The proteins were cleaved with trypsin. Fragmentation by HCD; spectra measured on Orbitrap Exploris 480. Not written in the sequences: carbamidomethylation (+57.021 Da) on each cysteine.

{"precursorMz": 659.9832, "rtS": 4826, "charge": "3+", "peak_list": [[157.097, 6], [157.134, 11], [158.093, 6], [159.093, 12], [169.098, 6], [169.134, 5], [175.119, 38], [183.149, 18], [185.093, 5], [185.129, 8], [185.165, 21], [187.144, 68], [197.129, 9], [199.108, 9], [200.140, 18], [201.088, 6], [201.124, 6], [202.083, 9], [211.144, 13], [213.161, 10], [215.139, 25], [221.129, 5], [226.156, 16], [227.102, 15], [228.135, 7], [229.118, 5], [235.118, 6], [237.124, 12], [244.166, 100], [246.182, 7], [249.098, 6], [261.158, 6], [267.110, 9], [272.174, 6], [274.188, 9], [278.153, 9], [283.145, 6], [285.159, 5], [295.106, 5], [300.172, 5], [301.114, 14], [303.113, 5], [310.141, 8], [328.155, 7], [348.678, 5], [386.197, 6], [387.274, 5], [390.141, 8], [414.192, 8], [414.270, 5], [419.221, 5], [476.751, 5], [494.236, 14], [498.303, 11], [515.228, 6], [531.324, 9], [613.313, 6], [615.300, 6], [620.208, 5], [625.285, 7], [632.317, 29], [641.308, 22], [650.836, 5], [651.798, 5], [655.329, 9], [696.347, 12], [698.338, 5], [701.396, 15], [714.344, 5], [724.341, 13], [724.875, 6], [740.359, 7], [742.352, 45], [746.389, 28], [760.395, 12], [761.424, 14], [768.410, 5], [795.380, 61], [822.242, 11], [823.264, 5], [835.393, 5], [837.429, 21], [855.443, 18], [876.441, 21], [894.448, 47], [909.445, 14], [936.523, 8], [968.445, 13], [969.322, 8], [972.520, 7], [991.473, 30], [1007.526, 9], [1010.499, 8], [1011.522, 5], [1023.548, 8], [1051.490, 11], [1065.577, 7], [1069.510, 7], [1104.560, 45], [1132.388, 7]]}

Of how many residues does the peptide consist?
A total of 17 residues.

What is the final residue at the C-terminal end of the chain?
The residue is lysine (K).

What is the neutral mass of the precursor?
1976.928 Da, obtained as 3 × (m/z − 1.00728).

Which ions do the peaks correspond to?
244.166 y2 +PK; 414.270 y4 +GI; 746.389 y7 +SNM; 909.445 y8 +Y; 1010.499 y9 +T; 228.135 b2 +NL; 494.236 b4 +EH; 641.308 b5 +F; 742.352 b6 +T; 968.445 b8 +PE; 1069.510 b9 +T; 226.156 y2-H2O; 724.341 b6-H2O; 1051.490 b9-H2O; 651.798 b11-NH3(2+); 200.140 a2; 613.313 a5; 303.113 NMG internal; 515.228 EHFT internal

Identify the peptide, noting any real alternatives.
NLEHFTPETYSNMGIPK
Match confidence: 99%
Probably mixed in: TIIDDTEGVLSR/2 at m/z 659.85, with 175.119 y1; 215.139 b2; 531.324 y5; 876.441 y8; 991.473 y9; 1104.560 y10